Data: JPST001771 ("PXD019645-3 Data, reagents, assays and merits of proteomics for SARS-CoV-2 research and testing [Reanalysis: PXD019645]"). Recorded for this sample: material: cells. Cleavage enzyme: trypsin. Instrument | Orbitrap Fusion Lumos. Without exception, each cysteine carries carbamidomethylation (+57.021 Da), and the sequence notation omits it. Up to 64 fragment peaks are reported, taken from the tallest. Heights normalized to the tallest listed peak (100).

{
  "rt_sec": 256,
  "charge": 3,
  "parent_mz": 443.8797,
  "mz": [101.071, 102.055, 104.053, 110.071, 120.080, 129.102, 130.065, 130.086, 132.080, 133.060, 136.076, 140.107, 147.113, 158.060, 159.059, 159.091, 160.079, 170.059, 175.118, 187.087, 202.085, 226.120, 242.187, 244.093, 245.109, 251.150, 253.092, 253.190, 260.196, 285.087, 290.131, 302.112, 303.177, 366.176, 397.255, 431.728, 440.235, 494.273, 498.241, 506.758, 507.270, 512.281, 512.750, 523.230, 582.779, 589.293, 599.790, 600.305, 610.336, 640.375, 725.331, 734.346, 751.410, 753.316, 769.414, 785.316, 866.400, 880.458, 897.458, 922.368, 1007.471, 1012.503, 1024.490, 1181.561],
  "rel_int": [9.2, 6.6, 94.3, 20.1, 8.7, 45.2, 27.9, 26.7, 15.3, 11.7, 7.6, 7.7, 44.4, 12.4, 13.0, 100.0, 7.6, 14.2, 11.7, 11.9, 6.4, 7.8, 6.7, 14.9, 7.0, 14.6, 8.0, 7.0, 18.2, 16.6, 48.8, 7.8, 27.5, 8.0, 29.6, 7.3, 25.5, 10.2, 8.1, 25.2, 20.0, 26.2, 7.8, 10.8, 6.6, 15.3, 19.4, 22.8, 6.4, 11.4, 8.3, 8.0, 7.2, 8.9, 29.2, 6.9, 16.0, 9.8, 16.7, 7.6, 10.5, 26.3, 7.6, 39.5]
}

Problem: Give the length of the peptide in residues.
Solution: The peptide has 10 residues.

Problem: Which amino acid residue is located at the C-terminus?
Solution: Lysine [K].

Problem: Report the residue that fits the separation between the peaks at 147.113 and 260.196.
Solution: Gap 113.083: leucine or isoleucine (L/I), residue mass 113.084.

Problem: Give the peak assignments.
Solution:
y1 147.113
y2 260.196
y3 397.255
y4 512.281
y5 640.375
y6 769.414
y8 1012.503
y8++ 506.758
y9++ 599.790
y1-H2O 129.102
y1-NH3 130.086
y2-H2O 242.187
y4-H2O 494.273
y6-H2O 751.410
y7-NH3 880.458
y7-H2O++ 440.235
y8-NH3++ 498.241
y9-NH3 1181.561
a2 290.131
int DQ 244.093
int HL 251.150
int DH 253.092
int WD 302.112
int DHL 366.176
Imm-Q 101.071
Imm-E 102.055
Imm-M 104.053
Imm-H 110.071
Imm-W 159.091

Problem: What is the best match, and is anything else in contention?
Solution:
1. MWDQEKDHLK	0.99

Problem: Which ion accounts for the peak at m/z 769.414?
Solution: What appears at m/z 769.414 is y6, namely the last 6 residues (EKDHLK), charge 1+.

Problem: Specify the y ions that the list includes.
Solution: y1, y2, y3, y4, y5, y6, y8 and y9.

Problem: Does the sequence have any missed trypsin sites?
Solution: 1, located after K6.